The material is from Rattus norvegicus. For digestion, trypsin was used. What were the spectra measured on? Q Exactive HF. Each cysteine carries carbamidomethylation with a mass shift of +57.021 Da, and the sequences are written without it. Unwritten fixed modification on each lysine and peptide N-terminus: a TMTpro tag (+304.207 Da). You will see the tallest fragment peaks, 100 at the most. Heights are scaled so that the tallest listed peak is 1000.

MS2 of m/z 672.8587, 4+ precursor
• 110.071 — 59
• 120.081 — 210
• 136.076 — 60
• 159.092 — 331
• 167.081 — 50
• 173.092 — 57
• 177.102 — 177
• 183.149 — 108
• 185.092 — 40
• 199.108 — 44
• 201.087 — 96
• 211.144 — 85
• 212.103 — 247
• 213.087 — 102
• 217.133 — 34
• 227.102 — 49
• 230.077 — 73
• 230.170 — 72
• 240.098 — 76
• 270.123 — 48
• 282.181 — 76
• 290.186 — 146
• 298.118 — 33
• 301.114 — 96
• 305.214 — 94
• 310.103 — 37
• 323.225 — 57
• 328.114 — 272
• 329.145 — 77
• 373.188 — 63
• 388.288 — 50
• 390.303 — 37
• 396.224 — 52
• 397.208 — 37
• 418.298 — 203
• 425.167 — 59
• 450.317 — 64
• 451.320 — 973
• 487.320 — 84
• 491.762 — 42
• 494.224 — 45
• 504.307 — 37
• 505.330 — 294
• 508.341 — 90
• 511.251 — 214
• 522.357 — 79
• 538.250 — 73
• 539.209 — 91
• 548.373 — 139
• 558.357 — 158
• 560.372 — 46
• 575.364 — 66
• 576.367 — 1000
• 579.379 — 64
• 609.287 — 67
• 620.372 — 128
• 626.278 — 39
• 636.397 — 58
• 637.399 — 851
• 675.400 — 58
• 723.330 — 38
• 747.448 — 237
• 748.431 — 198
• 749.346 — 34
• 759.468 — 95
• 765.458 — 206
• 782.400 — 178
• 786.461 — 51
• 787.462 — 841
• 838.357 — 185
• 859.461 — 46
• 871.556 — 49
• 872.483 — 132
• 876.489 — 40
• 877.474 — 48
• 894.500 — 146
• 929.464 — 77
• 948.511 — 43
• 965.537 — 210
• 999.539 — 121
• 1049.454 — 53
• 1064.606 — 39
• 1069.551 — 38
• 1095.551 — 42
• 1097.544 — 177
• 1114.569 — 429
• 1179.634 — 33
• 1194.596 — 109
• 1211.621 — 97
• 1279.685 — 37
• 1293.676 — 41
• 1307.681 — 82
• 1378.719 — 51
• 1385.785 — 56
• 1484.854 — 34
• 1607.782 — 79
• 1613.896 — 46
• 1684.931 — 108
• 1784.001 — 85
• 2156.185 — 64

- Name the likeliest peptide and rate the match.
  LSAPNPDDPLANDVAEQWK (prob. 99%)

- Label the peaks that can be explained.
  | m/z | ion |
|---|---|
| 576.367 | b3 |
| 451.320 | y1 |
| 637.399 | y2 |
| 787.462 | b5 |
| 1114.569 | b8 |
| 159.092 | imm. W |
| 505.330 | b2 |
| 328.114 | int. PDD |
| 212.103 | int. PN |
| 747.448 | y3-H2O |
| 511.251 | int. PLAND |
| 965.537 | y5 |
| 765.458 | y3 |
| 418.298 | b1 |
| 748.431 | y3-NH3 |
| 1097.544 | b8-NH3 |
| 558.357 | b3-H2O |
| 894.500 | y4 |
| 548.373 | a3 |
| 620.372 | y2-NH3 |
| 999.539 | b7 |
| 1194.596 | b9-NH3 |
| 183.149 | int. PL-CO |
| 213.087 | int. PD |
| 1211.621 | b9 |
| 201.087 | int. AE |
| 301.114 | int. AND |
| 759.468 | a5 |
| 305.214 | intact tag |
| 539.209 | int. PNPDD |
| 211.144 | int. PL |
| 487.320 | b2-H2O |
| 1307.681 | b10-NH3 |
| 1607.782 | b13-NH3 |
| 329.145 | int. NDV |
| 282.181 | int. PLA |
| 230.077 | int. ND |
| 538.250 | int. PDDPL |
| 609.287 | int. PDDPLA |
| 425.167 | int. PDDP |
| 173.092 | int. AE-CO |
| 396.224 | int. PLAN |
| 1378.719 | b11-NH3 |
| 877.474 | y4-NH3 |
| 948.511 | y5-NH3 |
| 1293.676 | y8 |
| 876.489 | y4-H2O |
| 185.092 | int. PD-CO |
| 1064.606 | y6 |
| 397.208 | int. DPLA |
| 390.303 | a1 |
| 1179.634 | y7 |

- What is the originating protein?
  Ubiquitin-conjugating enzyme E2 N (Ube2n, Q9EQX9), residues 112 to 130; number of other genes with the same peptide: 1.